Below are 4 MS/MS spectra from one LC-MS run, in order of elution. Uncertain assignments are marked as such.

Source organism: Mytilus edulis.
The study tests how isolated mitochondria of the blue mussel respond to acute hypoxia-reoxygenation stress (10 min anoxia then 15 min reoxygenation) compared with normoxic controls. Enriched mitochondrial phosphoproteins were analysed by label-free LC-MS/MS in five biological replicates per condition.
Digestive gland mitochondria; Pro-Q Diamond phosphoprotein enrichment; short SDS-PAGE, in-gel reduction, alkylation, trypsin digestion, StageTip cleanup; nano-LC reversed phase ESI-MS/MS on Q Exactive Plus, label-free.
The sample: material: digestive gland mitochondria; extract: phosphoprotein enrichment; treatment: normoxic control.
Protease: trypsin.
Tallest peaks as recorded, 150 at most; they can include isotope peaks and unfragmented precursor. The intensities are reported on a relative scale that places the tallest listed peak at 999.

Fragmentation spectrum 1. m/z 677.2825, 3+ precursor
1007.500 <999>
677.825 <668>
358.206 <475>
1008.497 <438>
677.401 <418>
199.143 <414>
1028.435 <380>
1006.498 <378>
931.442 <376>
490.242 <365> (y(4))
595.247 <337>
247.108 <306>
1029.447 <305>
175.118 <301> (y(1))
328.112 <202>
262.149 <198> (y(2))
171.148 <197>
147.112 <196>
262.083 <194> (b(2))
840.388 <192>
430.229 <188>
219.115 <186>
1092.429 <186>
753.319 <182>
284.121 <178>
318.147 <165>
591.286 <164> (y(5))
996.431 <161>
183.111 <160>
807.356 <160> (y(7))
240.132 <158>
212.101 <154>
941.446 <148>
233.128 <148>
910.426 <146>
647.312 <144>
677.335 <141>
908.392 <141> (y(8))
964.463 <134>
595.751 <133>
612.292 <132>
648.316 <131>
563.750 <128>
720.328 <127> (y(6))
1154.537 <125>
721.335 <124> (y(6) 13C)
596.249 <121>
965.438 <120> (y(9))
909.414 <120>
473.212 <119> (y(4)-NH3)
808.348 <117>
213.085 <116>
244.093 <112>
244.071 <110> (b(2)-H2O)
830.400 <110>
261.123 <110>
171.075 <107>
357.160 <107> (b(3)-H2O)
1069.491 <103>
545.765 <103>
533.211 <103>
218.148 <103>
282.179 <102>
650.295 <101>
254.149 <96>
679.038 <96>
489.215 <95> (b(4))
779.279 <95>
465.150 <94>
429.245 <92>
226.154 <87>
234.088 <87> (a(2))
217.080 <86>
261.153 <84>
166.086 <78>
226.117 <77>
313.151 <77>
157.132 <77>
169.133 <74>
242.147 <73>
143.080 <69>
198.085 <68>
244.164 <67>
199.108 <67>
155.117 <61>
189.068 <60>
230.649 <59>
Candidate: C[Carbamidomethyl]TLNPDDM[Oxidation]TGTSETPMSR selected as M+1 (confidence 98%)
Molecular formula: C78H129N23O34S3
Share of listed intensity explained: 16%
Backbone bonds with an ion: 10 of 17
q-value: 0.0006

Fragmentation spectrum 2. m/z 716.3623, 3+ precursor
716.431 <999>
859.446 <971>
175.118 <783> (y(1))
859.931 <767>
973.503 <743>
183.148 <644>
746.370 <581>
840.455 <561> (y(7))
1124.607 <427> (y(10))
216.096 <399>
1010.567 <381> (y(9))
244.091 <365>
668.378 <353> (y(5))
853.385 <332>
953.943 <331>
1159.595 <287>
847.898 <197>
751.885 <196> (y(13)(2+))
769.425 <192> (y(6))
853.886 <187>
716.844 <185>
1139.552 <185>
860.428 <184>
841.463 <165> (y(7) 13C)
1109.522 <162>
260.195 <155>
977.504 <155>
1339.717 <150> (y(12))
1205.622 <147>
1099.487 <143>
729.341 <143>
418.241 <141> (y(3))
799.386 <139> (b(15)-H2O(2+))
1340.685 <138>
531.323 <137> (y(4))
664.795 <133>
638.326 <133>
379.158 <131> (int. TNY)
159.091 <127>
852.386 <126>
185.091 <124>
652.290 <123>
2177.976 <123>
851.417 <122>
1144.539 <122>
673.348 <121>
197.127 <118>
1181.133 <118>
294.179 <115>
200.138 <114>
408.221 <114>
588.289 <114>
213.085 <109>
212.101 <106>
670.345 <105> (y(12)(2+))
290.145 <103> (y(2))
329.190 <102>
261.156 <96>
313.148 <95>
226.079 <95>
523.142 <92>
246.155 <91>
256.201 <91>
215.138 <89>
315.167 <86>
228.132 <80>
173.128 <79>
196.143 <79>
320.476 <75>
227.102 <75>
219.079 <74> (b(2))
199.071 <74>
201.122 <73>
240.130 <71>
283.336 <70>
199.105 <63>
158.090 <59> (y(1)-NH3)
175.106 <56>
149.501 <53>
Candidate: MSPITNYNTNGLATHLKDR selected as M+1 (confidence 60%) or MSPITN[Deamidated]YNTNGLATHLKDR (confidence 35%)
Either deamidation, or the instrument picked a heavier isotope.

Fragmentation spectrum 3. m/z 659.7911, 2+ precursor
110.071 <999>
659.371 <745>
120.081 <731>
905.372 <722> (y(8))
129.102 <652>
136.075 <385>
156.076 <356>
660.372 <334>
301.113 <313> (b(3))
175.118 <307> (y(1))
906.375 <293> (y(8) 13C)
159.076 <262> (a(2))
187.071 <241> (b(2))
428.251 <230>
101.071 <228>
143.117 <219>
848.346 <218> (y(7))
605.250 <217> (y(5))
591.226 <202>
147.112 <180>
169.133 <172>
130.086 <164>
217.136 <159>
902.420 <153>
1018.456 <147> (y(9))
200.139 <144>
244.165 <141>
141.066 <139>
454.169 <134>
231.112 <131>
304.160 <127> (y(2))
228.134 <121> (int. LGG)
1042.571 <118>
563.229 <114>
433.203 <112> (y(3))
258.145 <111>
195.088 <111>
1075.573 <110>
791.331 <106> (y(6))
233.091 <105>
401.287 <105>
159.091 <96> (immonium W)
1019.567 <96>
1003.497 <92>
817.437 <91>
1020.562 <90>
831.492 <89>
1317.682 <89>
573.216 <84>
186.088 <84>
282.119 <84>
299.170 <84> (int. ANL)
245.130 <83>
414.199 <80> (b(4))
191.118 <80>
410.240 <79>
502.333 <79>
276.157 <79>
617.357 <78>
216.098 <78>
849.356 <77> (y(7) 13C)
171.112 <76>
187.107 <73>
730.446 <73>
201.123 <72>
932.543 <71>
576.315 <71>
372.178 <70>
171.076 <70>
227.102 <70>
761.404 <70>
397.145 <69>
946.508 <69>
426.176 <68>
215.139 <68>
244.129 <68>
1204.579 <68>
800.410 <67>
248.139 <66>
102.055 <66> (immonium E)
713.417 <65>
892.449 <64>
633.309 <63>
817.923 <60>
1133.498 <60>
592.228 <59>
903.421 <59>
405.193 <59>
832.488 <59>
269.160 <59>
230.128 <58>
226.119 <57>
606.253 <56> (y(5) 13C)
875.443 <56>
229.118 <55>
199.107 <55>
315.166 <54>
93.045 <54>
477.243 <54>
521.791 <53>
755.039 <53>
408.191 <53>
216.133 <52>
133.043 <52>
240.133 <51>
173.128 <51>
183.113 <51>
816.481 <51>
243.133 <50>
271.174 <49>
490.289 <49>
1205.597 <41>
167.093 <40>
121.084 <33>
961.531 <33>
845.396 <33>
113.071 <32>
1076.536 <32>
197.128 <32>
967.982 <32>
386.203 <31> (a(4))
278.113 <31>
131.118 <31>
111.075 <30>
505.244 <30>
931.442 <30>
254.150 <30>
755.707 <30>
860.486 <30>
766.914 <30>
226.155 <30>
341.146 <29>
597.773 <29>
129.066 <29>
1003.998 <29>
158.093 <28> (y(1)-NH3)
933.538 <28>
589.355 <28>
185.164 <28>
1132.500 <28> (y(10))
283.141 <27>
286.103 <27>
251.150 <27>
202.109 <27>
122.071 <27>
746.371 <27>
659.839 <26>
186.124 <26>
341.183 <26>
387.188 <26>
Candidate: N[Deamidated]ANLGGWGDEER (confidence 80%) or NAN[Deamidated]LGGWGDEER (confidence 20%)
The peaks do not settle the modification site.

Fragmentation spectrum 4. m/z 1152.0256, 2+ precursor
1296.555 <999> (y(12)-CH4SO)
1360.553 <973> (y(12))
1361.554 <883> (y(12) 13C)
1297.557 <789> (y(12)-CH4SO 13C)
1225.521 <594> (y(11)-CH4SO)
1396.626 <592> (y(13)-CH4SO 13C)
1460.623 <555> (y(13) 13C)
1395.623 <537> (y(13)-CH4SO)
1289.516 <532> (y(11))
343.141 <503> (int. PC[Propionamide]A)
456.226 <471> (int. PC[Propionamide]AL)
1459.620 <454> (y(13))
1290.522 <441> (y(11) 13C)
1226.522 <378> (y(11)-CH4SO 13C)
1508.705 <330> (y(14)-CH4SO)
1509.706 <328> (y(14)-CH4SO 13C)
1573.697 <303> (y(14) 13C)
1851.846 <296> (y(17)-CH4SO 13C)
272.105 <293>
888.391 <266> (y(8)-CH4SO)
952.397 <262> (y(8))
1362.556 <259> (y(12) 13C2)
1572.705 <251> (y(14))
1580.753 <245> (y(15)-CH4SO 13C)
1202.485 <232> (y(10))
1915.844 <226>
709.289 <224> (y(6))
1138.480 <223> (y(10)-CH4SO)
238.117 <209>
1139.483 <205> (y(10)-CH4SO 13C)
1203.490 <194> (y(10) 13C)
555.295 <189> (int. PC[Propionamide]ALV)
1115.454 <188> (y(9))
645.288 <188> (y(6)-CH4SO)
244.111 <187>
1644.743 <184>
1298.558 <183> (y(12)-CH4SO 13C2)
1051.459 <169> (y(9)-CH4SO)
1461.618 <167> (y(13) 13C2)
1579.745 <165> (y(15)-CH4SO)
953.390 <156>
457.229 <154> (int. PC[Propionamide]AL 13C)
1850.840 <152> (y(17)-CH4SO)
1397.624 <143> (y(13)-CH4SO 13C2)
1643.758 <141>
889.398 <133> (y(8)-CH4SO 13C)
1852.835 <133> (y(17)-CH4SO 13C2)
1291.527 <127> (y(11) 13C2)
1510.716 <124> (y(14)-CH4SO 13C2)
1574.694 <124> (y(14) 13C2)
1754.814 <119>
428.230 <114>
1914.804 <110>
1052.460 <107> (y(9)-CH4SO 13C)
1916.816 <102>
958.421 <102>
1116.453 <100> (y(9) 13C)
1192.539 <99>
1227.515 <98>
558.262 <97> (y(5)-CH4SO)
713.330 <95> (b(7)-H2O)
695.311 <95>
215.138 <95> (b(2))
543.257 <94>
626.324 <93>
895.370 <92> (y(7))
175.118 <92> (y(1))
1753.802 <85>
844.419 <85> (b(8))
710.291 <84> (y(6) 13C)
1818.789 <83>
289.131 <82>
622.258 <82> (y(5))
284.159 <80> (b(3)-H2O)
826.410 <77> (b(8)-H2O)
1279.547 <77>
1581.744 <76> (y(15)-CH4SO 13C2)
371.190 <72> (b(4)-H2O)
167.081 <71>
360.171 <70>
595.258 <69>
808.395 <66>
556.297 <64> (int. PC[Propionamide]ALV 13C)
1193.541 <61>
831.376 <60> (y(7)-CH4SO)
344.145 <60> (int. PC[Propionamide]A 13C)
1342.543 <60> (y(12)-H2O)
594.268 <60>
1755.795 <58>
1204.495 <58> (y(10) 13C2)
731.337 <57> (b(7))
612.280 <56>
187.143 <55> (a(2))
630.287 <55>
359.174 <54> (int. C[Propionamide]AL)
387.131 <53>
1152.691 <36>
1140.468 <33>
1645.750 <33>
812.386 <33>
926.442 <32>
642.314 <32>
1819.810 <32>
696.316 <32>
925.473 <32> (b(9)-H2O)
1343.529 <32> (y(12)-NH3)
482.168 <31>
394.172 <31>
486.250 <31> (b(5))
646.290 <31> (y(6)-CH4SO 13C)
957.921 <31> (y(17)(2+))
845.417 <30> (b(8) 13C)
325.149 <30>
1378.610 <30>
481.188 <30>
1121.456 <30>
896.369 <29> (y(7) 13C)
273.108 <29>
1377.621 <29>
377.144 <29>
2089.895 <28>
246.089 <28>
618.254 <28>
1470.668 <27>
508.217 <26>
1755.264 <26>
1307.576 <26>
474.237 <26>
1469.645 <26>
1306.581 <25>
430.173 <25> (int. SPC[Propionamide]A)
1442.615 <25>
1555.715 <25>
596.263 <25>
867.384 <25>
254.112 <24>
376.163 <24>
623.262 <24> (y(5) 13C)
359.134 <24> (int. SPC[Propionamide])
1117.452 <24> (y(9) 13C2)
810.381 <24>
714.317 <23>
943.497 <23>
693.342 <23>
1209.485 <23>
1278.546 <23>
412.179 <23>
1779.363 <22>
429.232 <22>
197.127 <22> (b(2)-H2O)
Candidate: LTSSPC[Propionamide]ALVASSYGWSGNM[Oxidation]ER (confidence 75%)